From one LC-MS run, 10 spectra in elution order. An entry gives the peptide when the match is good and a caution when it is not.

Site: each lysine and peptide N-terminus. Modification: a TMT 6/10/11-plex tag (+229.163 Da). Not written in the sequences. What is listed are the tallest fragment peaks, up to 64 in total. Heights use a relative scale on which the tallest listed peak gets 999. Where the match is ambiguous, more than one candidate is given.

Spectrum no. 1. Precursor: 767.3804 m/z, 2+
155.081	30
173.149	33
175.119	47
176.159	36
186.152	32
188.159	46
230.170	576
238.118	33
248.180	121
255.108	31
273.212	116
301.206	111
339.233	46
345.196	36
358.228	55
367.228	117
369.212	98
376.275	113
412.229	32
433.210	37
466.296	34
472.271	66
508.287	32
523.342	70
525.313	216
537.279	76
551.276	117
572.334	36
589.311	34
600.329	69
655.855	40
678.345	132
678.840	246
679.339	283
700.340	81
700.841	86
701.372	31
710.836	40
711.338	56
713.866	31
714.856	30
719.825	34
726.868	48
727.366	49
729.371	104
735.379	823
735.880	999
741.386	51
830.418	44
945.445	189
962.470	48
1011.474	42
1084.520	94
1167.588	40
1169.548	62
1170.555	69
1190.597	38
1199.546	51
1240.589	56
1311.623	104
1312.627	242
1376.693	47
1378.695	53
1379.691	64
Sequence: AGNQETDRPGM(ox)L
Posterior probability: 0.98
Not ruled out: none
Bond coverage: 8 of 11; Observed mass: 1532.746 Da
Peak assignments:
| m/z | ion |
|---|---|
| 433.210 | y(4) |
| 589.311 | y(5) |
| 301.206 | b(1) |
| 358.228 | b(2) |
| 472.271 | b(3) |
| 600.329 | b(4) |
| 729.371 | b(5) |
| 830.418 | b(6) |
| 945.445 | b(7) |
| 551.276 | b(8)++ |
| 369.212 | y(4)-CH4SO |
| 525.313 | y(5)-CH4SO |
| 741.386 | y(7)-CH4SO |
| 1169.548 | y(11)-CH4SO |
| 1084.520 | b(8)-NH3 |
| 273.212 | a(1) |
| 572.334 | a(4) |
| 701.372 | a(5) |
| 735.379 | precursor-CH4SO++ |
| 230.170 | tag ion |
| 735.880 | precursor-CH4SO++ 13C |
| 1170.555 | y(11)-CH4SO 13C |

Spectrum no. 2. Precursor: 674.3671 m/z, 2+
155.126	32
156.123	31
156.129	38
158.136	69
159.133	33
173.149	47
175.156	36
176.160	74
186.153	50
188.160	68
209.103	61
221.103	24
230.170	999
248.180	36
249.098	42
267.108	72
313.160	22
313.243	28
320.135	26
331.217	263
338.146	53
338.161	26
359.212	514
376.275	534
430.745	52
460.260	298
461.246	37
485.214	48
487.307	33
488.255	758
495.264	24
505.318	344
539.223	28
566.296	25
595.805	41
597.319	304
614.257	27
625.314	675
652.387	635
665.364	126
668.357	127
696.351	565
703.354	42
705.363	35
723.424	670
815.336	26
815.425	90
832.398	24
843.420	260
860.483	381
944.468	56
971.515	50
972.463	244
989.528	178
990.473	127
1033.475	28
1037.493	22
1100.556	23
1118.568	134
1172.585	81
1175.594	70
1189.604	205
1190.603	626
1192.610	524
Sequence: EEHAFEK
Posterior probability: 0.99
Not ruled out: none
Bond coverage: 6 of 6; Observed mass: 1346.720 Da
Peak assignments:
| m/z | ion |
|---|---|
| 376.275 | y(1) |
| 505.318 | y(2) |
| 652.387 | y(3) |
| 723.424 | y(4) |
| 860.483 | y(5) |
| 430.745 | y(5)++ |
| 989.528 | y(6) |
| 495.264 | y(6)++ |
| 359.212 | b(1) |
| 488.255 | b(2) |
| 625.314 | b(3) |
| 696.351 | b(4) |
| 843.420 | b(5) |
| 972.463 | b(6) |
| 487.307 | y(2)-H2O |
| 971.515 | y(6)-H2O |
| 331.217 | a(1) |
| 460.260 | a(2) |
| 597.319 | a(3) |
| 668.357 | a(4) |
| 815.425 | a(5) |
| 944.468 | a(6) |
| 665.364 | precursor-H2O++ |
| 209.103 | internal HA |
| 249.098 | internal EH-H2O |
| 267.108 | internal EH |
| 320.135 | internal EHA-H2O |
| 338.146 | internal EHA |
| 485.214 | internal EHAF |
| 230.170 | tag ion |

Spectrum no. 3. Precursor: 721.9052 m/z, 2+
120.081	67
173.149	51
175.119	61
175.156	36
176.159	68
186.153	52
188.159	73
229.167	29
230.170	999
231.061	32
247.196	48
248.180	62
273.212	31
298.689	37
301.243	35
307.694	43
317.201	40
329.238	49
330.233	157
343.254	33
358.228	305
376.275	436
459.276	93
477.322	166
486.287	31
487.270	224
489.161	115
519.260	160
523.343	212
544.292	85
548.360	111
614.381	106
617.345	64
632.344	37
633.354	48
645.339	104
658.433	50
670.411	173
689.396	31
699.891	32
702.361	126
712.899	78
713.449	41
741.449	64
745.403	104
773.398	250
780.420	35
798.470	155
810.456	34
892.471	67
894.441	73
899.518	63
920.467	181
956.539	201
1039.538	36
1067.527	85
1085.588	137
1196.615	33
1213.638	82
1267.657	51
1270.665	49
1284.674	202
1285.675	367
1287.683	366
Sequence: QEGTGAFFK
Posterior probability: 0.99
Not ruled out: none
Bond coverage: 8 of 8; Observed mass: 1441.796 Da
Peak assignments:
| m/z | ion |
|---|---|
| 376.275 | y(1) |
| 523.343 | y(2) |
| 670.411 | y(3) |
| 741.449 | y(4) |
| 798.470 | y(5) |
| 899.518 | y(6) |
| 956.539 | y(7) |
| 1085.588 | y(8) |
| 358.228 | b(1) |
| 487.270 | b(2) |
| 544.292 | b(3) |
| 645.339 | b(4) |
| 702.361 | b(5) |
| 773.398 | b(6) |
| 920.467 | b(7) |
| 1067.527 | b(8) |
| 330.233 | a(1) |
| 459.276 | a(2) |
| 617.345 | a(4) |
| 745.403 | a(6) |
| 892.471 | a(7) |
| 1039.538 | a(8) |
| 712.899 | precursor-H2O++ |
| 120.081 | immonium F |
| 230.170 | tag ion |

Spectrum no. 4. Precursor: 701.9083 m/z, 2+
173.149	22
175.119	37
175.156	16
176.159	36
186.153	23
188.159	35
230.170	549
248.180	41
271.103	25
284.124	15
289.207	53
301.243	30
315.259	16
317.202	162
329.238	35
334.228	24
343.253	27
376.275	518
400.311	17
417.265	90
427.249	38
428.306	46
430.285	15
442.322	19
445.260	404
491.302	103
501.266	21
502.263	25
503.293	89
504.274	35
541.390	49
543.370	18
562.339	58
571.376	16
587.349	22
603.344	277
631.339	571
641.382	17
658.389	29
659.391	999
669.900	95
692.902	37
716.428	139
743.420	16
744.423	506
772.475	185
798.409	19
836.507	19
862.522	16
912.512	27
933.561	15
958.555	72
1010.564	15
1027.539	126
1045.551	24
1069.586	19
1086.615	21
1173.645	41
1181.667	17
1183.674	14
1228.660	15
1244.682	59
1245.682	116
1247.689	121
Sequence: SQWLPADK
Posterior probability: 0.99
Not ruled out: none
Bond coverage: 7 of 7; Observed mass: 1401.802 Da
Peak assignments:
| m/z | ion |
|---|---|
| 376.275 | y(1) |
| 491.302 | y(2) |
| 562.339 | y(3) |
| 659.391 | y(4) |
| 772.475 | y(5) |
| 958.555 | y(6) |
| 1086.615 | y(7) |
| 317.202 | b(1) |
| 445.260 | b(2) |
| 631.339 | b(3) |
| 744.423 | b(4) |
| 912.512 | b(6) |
| 1027.539 | b(7) |
| 641.382 | y(4)-H2O |
| 1069.586 | y(7)-NH3 |
| 427.249 | b(2)-H2O |
| 289.207 | a(1) |
| 417.265 | a(2) |
| 603.344 | a(3) |
| 716.428 | a(4) |
| 692.902 | precursor-H2O++ |
| 284.124 | internal PAD |
| 230.170 | tag ion |

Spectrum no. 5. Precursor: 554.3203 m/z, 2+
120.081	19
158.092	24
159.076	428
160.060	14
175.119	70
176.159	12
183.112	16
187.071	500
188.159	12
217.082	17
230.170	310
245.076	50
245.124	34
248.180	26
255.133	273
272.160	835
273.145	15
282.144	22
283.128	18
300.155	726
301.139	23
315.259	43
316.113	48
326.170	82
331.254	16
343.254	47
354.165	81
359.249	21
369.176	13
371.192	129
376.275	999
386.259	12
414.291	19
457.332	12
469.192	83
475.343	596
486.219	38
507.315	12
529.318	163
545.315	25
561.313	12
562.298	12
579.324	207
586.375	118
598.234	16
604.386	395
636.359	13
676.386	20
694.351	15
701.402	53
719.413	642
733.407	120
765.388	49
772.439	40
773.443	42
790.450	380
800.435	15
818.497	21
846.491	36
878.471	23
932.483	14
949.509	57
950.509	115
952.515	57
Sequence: IADFGLSR
Posterior probability: 0.45
Not ruled out: LADFGLSR - 0.45
Mass alone cannot separate the I and L versions.
Observed mass: 1106.626 Da
Peak assignments for the leading candidate:
| m/z | ion |
|---|---|
| 175.119 | y(1) |
| 579.324 | y(5) |
| 694.351 | y(6) |
| 765.388 | y(7) |
| 343.254 | b(1) |
| 414.291 | b(2) |
| 529.318 | b(3) |
| 676.386 | b(4) |
| 733.407 | b(5) |
| 846.491 | b(6) |
| 158.092 | y(1)-NH3 |
| 245.124 | y(2)-NH3 |
| 561.313 | y(5)-H2O |
| 562.298 | y(5)-NH3 |
| 315.259 | a(1) |
| 818.497 | a(6) |
| 545.315 | precursor-H2O++ |
| 120.081 | immonium F |
| 230.170 | tag ion |

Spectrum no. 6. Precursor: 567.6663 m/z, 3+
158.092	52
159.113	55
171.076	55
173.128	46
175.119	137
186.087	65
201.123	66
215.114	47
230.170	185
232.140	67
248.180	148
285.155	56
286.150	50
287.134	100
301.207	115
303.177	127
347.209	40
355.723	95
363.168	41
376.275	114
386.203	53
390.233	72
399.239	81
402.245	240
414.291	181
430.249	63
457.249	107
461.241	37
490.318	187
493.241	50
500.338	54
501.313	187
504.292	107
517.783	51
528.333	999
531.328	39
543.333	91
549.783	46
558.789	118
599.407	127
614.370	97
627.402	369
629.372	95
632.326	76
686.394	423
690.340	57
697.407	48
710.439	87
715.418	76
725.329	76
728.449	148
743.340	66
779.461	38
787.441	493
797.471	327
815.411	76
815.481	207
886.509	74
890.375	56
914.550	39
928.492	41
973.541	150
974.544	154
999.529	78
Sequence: ALNVTSVTGQVVAGR
Posterior probability: 0.99
Not ruled out: none
Bond coverage: 14 of 14; Observed mass: 1699.977 Da
Peak assignments:
| m/z | ion |
|---|---|
| 175.119 | y(1) |
| 232.140 | y(2) |
| 303.177 | y(3) |
| 402.245 | y(4) |
| 501.313 | y(5) |
| 629.372 | y(6) |
| 686.394 | y(7) |
| 787.441 | y(8) |
| 886.509 | y(9) |
| 973.541 | y(10) |
| 301.207 | b(1) |
| 414.291 | b(2) |
| 528.333 | b(3) |
| 627.402 | b(4) |
| 728.449 | b(5) |
| 815.481 | b(6) |
| 914.550 | b(7) |
| 158.092 | y(1)-NH3 |
| 215.114 | y(2)-NH3 |
| 286.150 | y(3)-NH3 |
| 710.439 | b(5)-H2O |
| 797.471 | b(6)-H2O |
| 500.338 | a(3) |
| 599.407 | a(4) |
| 173.128 | internal VT-CO |
| 186.087 | internal GQ |
| 201.123 | internal VT |
| 285.155 | internal GQV |
| 287.134 | internal TGQ |
| 386.203 | internal VTGQ |
| 230.170 | tag ion |
| 974.544 | y(10) 13C |

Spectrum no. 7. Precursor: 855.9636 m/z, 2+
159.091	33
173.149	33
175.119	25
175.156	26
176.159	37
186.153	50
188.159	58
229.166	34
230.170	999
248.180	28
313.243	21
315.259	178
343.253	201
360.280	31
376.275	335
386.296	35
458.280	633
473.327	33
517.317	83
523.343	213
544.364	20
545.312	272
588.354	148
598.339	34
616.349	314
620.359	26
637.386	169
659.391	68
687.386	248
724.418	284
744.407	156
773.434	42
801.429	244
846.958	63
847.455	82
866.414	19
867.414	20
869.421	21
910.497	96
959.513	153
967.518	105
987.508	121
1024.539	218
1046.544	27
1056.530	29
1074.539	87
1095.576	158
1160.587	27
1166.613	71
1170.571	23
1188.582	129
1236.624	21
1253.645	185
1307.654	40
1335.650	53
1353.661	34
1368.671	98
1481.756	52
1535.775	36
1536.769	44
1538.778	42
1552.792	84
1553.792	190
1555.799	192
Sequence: LDSAAGGWSNFK
Posterior probability: 0.99
Not ruled out: none
Bond coverage: 11 of 11; Observed mass: 1709.913 Da
Peak assignments:
| m/z | ion |
|---|---|
| 376.275 | y(1) |
| 523.343 | y(2) |
| 637.386 | y(3) |
| 724.418 | y(4) |
| 910.497 | y(5) |
| 967.518 | y(6) |
| 1024.539 | y(7) |
| 1095.576 | y(8) |
| 1166.613 | y(9) |
| 1253.645 | y(10) |
| 1368.671 | y(11) |
| 343.253 | b(1) |
| 458.280 | b(2) |
| 545.312 | b(3) |
| 616.349 | b(4) |
| 687.386 | b(5) |
| 744.407 | b(6) |
| 801.429 | b(7) |
| 987.508 | b(8) |
| 1074.539 | b(9) |
| 1188.582 | b(10) |
| 1335.650 | b(11) |
| 620.359 | y(3)-NH3 |
| 1236.624 | y(10)-NH3 |
| 598.339 | b(4)-H2O |
| 1056.530 | b(9)-H2O |
| 1170.571 | b(10)-H2O |
| 315.259 | a(1) |
| 517.317 | a(3) |
| 588.354 | a(4) |
| 659.391 | a(5) |
| 773.434 | a(7) |
| 959.513 | a(8) |
| 1046.544 | a(9) |
| 1160.587 | a(10) |
| 1307.654 | a(11) |
| 846.958 | precursor-H2O++ |
| 847.455 | precursor-NH3++ |
| 159.091 | immonium W |
| 230.170 | tag ion |

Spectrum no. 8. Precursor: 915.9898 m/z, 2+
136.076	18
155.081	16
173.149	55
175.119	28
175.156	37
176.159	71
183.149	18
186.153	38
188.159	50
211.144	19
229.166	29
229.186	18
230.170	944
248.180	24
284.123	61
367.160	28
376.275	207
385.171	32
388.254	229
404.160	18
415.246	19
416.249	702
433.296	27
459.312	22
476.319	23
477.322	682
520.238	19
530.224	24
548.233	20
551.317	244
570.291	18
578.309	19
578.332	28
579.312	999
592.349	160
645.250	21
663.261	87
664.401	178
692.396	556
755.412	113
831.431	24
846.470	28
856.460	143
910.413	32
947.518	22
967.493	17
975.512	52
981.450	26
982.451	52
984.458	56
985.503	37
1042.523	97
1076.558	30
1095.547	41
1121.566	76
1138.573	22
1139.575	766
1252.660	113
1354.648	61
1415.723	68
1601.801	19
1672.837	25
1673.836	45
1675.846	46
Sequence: WYLPGETYDTK
Posterior probability: 0.99
Not ruled out: none
Bond coverage: 10 of 10; Observed mass: 1829.965 Da
Peak assignments:
| m/z | ion |
|---|---|
| 376.275 | y(1) |
| 477.322 | y(2) |
| 592.349 | y(3) |
| 755.412 | y(4) |
| 856.460 | y(5) |
| 985.503 | y(6) |
| 1042.523 | y(7) |
| 1139.575 | y(8) |
| 570.291 | y(8)++ |
| 1252.660 | y(9) |
| 1415.723 | y(10) |
| 416.249 | b(1) |
| 579.312 | b(2) |
| 692.396 | b(3) |
| 846.470 | b(5) |
| 975.512 | b(6) |
| 1076.558 | b(7) |
| 1354.648 | b(9) |
| 459.312 | y(2)-H2O |
| 967.493 | y(6)-H2O |
| 1121.566 | y(8)-H2O |
| 388.254 | a(1) |
| 551.317 | a(2) |
| 664.401 | a(3) |
| 947.518 | a(6) |
| 155.081 | internal PG |
| 183.149 | internal LP-CO |
| 211.144 | internal LP |
| 284.123 | internal PGE |
| 385.171 | internal PGET |
| 548.233 | internal PGETY |
| 663.261 | internal PGETYD |
| 136.076 | immonium Y |
| 230.170 | tag ion |

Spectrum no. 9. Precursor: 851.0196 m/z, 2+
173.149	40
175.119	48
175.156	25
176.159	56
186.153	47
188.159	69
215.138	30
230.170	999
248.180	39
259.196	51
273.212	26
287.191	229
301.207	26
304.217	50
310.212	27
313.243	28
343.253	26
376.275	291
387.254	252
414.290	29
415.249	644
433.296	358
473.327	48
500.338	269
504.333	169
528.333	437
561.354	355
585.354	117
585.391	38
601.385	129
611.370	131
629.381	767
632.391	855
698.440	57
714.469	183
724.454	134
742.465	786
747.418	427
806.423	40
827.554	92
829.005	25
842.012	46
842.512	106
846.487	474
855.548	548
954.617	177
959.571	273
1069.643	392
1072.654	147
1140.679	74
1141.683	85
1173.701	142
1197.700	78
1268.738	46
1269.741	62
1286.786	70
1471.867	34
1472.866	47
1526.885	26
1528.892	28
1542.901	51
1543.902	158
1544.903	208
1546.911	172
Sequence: GQLTLIVDAGAGK
Posterior probability: 0.99
Not ruled out: none
Bond coverage: 12 of 12; Observed mass: 1700.025 Da
Peak assignments:
| m/z | ion |
|---|---|
| 376.275 | y(1) |
| 433.296 | y(2) |
| 504.333 | y(3) |
| 561.354 | y(4) |
| 632.391 | y(5) |
| 747.418 | y(6) |
| 846.487 | y(7) |
| 959.571 | y(8) |
| 1072.654 | y(9) |
| 1173.701 | y(10) |
| 1286.786 | y(11) |
| 287.191 | b(1) |
| 415.249 | b(2) |
| 528.333 | b(3) |
| 629.381 | b(4) |
| 742.465 | b(5) |
| 855.548 | b(6) |
| 954.617 | b(7) |
| 1069.643 | b(8) |
| 1140.679 | b(9) |
| 1197.700 | b(10) |
| 1268.738 | b(11) |
| 611.370 | b(4)-H2O |
| 724.454 | b(5)-H2O |
| 259.196 | a(1) |
| 387.254 | a(2) |
| 500.338 | a(3) |
| 601.385 | a(4) |
| 714.469 | a(5) |
| 827.554 | a(6) |
| 842.012 | precursor-H2O++ |
| 215.138 | internal LT |
| 230.170 | tag ion |
| 1141.683 | b(9) 13C |
| 1269.741 | b(11) 13C |

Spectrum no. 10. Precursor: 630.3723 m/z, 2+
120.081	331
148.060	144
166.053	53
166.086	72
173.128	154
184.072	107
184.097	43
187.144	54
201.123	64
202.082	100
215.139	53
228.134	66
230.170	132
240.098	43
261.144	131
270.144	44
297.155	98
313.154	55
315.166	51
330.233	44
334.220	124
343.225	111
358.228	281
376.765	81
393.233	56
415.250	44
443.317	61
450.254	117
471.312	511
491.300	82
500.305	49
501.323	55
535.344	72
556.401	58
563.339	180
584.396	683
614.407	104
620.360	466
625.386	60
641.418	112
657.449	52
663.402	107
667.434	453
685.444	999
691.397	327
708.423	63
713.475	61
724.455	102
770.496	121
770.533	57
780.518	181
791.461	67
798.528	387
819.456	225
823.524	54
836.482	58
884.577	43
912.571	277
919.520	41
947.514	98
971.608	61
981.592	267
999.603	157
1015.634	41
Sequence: QLLTLNSLE
Posterior probability: 0.99
Not ruled out: none
Bond coverage: 8 of 8; Observed mass: 1258.730 Da
Peak assignments:
| m/z | ion |
|---|---|
| 148.060 | y(1) |
| 261.144 | y(2) |
| 358.228 | b(1) |
| 471.312 | b(2) |
| 584.396 | b(3) |
| 685.444 | b(4) |
| 798.528 | b(5) |
| 912.571 | b(6) |
| 999.603 | b(7) |
| 667.434 | b(4)-H2O |
| 780.518 | b(5)-H2O |
| 981.592 | b(7)-H2O |
| 330.233 | a(1) |
| 443.317 | a(2) |
| 556.401 | a(3) |
| 657.449 | a(4) |
| 770.533 | a(5) |
| 884.577 | a(6) |
| 971.608 | a(7) |
| 173.128 | internal SL-CO |
| 184.072 | internal NS-H2O |
| 187.144 | internal LT-CO |
| 201.123 | internal SL |
| 202.082 | internal NS |
| 215.139 | internal LT |
| 228.134 | internal LN |
| 297.155 | internal LNS-H2O |
| 315.166 | internal LNS |
| 230.170 | tag ion |

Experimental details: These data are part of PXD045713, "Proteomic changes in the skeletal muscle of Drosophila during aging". In terms of species, the sample is from Drosophila melanogaster. Thoraces (50 per sample) homogenised in 8 M urea, LysC/trypsin digestion, TMT 10-plex labelling, pooled, basic pH reverse-phase fractionation, acidic pH C18 nanoLC-MS/MS on Orbitrap Fusion, data-dependent HCD. Cleaved with trypsin. Which instrument and fragmentation? Orbitrap Fusion and HCD.